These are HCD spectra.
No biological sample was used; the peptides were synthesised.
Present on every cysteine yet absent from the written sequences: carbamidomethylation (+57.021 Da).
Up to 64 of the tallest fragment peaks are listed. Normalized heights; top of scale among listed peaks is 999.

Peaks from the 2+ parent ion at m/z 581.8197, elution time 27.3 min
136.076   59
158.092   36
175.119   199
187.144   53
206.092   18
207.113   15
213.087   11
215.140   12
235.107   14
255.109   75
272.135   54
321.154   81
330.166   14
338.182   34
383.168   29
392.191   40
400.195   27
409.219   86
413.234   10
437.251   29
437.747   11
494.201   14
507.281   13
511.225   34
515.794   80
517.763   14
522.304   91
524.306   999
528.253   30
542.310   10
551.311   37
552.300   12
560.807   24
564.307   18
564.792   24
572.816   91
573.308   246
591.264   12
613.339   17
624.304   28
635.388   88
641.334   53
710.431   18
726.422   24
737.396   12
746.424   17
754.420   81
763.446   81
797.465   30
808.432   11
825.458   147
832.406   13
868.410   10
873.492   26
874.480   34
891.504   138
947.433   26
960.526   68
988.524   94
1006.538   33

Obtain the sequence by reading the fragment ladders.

The neutral mass is 1161.625 Da for the 2+ precursor at m/z 581.8197.

For the y series, read from the C-terminus and start from water plus a proton (19.018):
y1 175.119: +156.101 = R
y2 338.182: +163.063 = Y
y3 409.219: +71.037 = A
y4 522.304: +113.085 = L/I
y5 635.388: +113.084 = L/I
y6 763.446: +128.058 = Q
y7 891.504: +128.058 = Q
Step from the last y ion to MH+: 271.13 = tentatively D + R, order unknown

Start at 1.007 (a proton) and follow the b series from the N-terminus:
b2 272.135: +271.128 = tentatively D + R, order unknown
b3 400.195: +128.060 = Q
b4 528.253: +128.058 = Q
b5 641.334: +113.081 = L/I
b6 754.420: +113.086 = L/I
b7 825.458: +71.038 = A
b8 988.524: +163.066 = Y
From the end of the b ladder to the whole peptide (MH+, less water): 156.10 = R

Putting the steps together: {271.128}QQLLAYR. This is not a full sequence. Mass does not tell L from I, so L stands for either.

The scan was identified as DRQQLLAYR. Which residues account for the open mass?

DR accounts for the 271.128 gap (calc. 271.128).
Total: 1161.625 Da calculated, 1161.625 Da from the precursor.

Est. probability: 99%
Fragment annotation: y1 (175.119), y2 (338.182), y3 (409.219), y4 (522.304), y5 (635.388), y6 (763.446), y7 (891.504), y8++ (524.306), b2 (272.135), b3 (400.195), b4 (528.253), b5 (641.334), b6 (754.420), b7 (825.458), b7++ (413.234), b8 (988.524), y1-NH3 (158.092), y2-NH3 (321.154), y3-NH3 (392.191), y6-NH3 (746.424), y7-NH3 (874.480), y7-NH3++ (437.747), y8-NH3++ (515.794), b2-NH3 (255.109), b3-NH3 (383.168), b4-NH3 (511.225), b5-NH3 (624.304), b6-NH3 (737.396), b7-NH3 (808.432), a5 (613.339), a6 (726.422), a7 (797.465), a8 (960.526), precursor-H2O++ (572.816), precursor-NH3++ (573.308), internal AY-CO (207.113), internal AY (235.107), immonium Y (136.076)